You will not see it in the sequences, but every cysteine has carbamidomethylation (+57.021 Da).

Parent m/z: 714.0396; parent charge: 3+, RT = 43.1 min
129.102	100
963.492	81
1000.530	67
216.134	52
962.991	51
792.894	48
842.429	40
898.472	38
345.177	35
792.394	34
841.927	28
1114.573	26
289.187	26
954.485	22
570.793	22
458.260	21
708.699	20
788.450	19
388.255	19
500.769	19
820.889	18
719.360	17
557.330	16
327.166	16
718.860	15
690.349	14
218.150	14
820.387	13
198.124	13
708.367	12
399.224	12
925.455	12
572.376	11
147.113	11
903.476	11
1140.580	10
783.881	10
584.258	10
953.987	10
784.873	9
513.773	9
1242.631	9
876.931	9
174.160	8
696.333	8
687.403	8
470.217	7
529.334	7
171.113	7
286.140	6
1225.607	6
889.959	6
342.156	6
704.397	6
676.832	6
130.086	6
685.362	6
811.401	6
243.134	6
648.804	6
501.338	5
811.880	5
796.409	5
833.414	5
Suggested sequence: SKELVFGHQNPDTDAIVAAK, very strong
Modified residues: none
Error: +0.4 ppm
Explained intensity: 94%
From protein: Probable manganese-dependent inorganic pyrophosphatase (ppaC, Q88W32)
Residues: 2-21
Identified fragments:
129.102  y1-H2O
130.086  y1-NH3
147.113  y1
171.113  int(VA)
198.124  b2-H2O
216.134  b2
218.150  y2
243.134  int(EL)
289.187  y3
327.166  b3-H2O
342.156  int(FGH)
345.177  b3
388.255  y4
399.224  int(DAIV)
458.260  b4
470.217  int(FGHQ)
500.769  y10(2+)
501.338  y5
513.773  b9(2+)
529.334  a5
557.330  b5
570.793  b10(2+)
572.376  y6
676.832  b12(2+)
687.403  y7
690.349  y13(2+)
704.397  b6
708.367  p-NH3(3+)
708.699  p-NH3(3+) iso1
718.860  y14(2+)
719.360  y14(2+) iso1
783.881  y15-NH3(2+)
784.873  b14(2+)
788.450  y8
792.394  y15(2+)
792.894  y15(2+) iso1
811.880  b15-NH3(2+)
820.387  b15(2+)
820.889  b15(2+) iso1
833.414  y16-NH3(2+)
841.927  y16(2+)
842.429  y16(2+) iso1
876.931  b16(2+)
889.959  y17-NH3(2+)
898.472  b8
903.476  y9
953.987  y18-H2O(2+)
954.485  y18-NH3(2+)
962.991  y18(2+)
963.492  y18(2+) iso1
1000.530  y10
1114.573  y11
1140.580  b10
1225.607  y12-NH3
1242.631  y12

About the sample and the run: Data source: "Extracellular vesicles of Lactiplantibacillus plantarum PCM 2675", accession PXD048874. Sample details: organism: Lactiplantibacillus plantarum; strain: PCM 2675; material: extracellular vesicles; medium: MRS agar. Protease: trypsin. The mass spectrometer used for acquisition was Q Exactive HF.